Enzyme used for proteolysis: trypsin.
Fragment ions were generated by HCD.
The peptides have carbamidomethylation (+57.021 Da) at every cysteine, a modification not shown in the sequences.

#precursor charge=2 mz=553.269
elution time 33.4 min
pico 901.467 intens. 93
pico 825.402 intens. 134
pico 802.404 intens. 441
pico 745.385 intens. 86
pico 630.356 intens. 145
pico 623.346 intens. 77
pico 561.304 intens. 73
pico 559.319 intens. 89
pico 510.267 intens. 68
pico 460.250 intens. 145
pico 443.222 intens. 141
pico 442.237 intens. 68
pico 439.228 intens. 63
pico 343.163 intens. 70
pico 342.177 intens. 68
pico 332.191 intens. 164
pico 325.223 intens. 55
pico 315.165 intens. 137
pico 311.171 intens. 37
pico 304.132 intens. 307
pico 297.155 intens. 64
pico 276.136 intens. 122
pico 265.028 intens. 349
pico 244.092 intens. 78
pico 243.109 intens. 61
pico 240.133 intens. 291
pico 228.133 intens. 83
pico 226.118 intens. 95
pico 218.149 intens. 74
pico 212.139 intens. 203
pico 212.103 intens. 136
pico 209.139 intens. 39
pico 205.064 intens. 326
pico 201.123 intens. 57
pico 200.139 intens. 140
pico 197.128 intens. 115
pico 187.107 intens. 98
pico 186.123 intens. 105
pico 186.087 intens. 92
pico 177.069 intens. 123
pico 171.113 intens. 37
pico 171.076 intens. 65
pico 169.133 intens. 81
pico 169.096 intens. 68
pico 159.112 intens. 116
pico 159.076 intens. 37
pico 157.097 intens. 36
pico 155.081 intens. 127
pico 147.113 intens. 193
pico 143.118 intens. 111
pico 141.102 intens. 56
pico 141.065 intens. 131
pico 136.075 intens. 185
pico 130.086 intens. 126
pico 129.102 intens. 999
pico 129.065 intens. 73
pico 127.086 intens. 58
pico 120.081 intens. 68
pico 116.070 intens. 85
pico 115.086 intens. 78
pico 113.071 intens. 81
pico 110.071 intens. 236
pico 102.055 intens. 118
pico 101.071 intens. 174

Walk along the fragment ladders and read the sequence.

Precursor neutral mass is 1104.523 Da (m/z 553.269, charge state 2+).

y series from the C-terminal end, starting value H2O + H+ (19.018):
y1 147.113: +128.095 = K
y2 218.149: +71.036 = A
y3 332.191: +114.042 = N
y4 460.250: +128.059 = Q
y5 559.319: +99.069 = V
y6 630.356: +71.037 = A
y7 745.385: +115.029 = D
y8 802.404: +57.019 = G
y9 901.467: +99.063 = V
Delta mass, final y ion to intact peptide (MH+): 204.06 = possibly G + M(+15.99)

b fragments, read from the N-terminus, starting with one proton (1.007):
b2 205.064: +204.057 = possibly G + M(+15.99)
b3 304.132: +99.068 = V

What the steps support is {204.057}VGDAVQNAK; they leave the rest open.

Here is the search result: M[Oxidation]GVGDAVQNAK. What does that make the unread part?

204.057: M[Oxidation]G, 204.057 by calculation
The whole peptide comes to 1104.523 Da, against 1104.523 measured.

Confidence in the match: high
Assignments: 129.102 (y1-H2O), 802.404 (y8), 205.064 (b2), 304.132 (b3), 240.133 (b3-CH4SO), 147.113 (y1), 101.071 (Q immonium), 332.191 (y3), 460.250 (y4), 630.356 (y6), 443.222 (y4-NH3), 200.139 (y2-H2O), 315.165 (y3-NH3), 141.065 (b2-CH4SO), 130.086 (y1-NH3), 177.069 (a2), 276.136 (a3), 901.467 (y9), 559.319 (y5), 745.385 (y7), 244.092 (GDA internal), 218.149 (y2), 343.163 (VGDA internal), 442.237 (y9-H2O++), 342.177 (VQN internal), 297.155 (b4-CH4SO), 201.123 (y2-NH3)